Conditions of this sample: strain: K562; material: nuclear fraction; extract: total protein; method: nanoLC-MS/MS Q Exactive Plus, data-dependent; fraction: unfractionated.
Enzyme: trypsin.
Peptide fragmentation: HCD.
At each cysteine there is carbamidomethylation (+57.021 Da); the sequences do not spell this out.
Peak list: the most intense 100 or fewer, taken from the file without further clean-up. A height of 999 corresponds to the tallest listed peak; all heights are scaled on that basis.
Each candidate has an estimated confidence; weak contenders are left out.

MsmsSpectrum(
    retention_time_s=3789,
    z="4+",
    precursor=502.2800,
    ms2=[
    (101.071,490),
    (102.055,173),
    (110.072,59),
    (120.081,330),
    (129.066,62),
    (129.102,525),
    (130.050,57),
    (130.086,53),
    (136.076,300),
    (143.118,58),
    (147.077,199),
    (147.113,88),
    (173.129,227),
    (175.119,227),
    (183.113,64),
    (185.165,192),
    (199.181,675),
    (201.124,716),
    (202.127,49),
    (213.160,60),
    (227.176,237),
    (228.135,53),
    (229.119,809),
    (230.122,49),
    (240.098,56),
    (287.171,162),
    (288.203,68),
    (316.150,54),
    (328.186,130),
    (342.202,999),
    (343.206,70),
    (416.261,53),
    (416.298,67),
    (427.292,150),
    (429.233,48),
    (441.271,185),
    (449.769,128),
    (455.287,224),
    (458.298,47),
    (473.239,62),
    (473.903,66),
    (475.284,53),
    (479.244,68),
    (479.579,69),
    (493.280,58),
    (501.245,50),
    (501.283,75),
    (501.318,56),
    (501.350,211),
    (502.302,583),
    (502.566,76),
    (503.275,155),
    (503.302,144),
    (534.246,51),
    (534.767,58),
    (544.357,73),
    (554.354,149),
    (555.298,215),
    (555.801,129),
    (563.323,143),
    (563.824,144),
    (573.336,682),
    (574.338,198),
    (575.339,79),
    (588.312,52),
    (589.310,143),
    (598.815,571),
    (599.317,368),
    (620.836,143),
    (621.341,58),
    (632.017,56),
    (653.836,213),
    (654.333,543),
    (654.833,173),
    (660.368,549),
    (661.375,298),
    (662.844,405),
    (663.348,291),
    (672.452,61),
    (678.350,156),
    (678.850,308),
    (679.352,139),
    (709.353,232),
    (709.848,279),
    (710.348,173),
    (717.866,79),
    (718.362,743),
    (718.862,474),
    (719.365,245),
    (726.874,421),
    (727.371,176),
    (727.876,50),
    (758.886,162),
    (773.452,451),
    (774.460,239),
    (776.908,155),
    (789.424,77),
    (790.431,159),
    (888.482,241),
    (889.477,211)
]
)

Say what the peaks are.
y1 (147.113) | y3 (416.298) | y4 (544.357) | y5 (672.452) | y7++ (475.284) | y8++ (555.298) | y9++ (598.815) | y10++ (662.844) | y11++ (726.874) | b2 (227.176) | b3 (342.202) | b4 (455.287) | b5 (554.354) | y1-H2O (129.102) | y1-NH3 (130.086) | y10-H2O++ (653.836) | y10-NH3++ (654.333) | y11-H2O++ (717.866) | y11-NH3++ (718.362) | a2 (199.181) | a4 (427.292) | internal DLV (328.186) | internal LDLV (441.271) | imm Q (101.071) | imm Y (136.076) | b3 13C (343.206) | y8++ 13C (555.801) | y9++ 13C (599.317) | y10-NH3++ 13C (654.833) | y10++ 13C (663.348) | y11-NH3++ 13C (718.862) | y11-NH3++ 13C2 (719.365) | y11++ 13C (727.371) | y11++ 13C2 (727.876)

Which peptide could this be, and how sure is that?
LLDLVQQSCNYKQLRK
Est. probability: 0.90
Alternatives: none close

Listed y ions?
y1, y3, y4, y5, y7, y8, y9, y10 and y11.

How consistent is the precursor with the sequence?
The theoretical m/z is 502.2767, which gives an error of +6.5 ppm.